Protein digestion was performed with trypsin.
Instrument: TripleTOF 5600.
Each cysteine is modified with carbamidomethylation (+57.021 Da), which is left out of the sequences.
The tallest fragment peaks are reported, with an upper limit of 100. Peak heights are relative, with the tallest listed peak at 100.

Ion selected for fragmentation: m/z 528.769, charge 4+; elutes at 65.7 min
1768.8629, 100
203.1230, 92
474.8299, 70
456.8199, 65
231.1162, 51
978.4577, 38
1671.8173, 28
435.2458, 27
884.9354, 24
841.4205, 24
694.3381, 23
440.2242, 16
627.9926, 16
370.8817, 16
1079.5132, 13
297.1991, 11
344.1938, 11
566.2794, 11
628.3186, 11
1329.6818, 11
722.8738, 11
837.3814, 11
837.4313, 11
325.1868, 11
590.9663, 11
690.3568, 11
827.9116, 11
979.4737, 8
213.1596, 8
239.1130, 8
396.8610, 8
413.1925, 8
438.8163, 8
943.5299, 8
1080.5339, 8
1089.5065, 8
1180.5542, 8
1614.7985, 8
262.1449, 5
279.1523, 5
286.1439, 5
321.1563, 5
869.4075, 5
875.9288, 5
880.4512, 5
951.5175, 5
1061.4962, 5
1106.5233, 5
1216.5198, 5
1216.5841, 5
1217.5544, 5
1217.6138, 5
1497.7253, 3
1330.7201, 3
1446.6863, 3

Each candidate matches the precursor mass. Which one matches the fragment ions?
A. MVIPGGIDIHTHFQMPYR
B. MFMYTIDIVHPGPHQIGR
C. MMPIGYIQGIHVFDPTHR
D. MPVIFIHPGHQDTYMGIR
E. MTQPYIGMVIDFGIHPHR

A
Matched b and y ions per candidate: 11 for A, 0 for B, 0 for C, 1 for D and 0 for E.

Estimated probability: 0.99
Interpreted peaks:
| m/z | ion |
|---|---|
| 203.1230 | a2 |
| 213.1596 | internal VI |
| 231.1162 | b2 |
| 239.1130 | internal HT |
| 321.1563 | y2-NH3 |
| 325.1868 | internal IPGG |
| 413.1925 | internal HFQ |
| 566.2794 | y4 |
| 627.9926 | y16+++ |
| 694.3381 | y5 |
| 875.9288 | y15-H2O++ |
| 884.9354 | y15++ |
| 978.4577 | y7 |
| 1061.4962 | y8-H2O |
| 1079.5132 | y8 |
| 1216.5841 | y9 |
| 1614.7985 | y13 |
| 1671.8173 | y14 |
| 1768.8629 | y15 |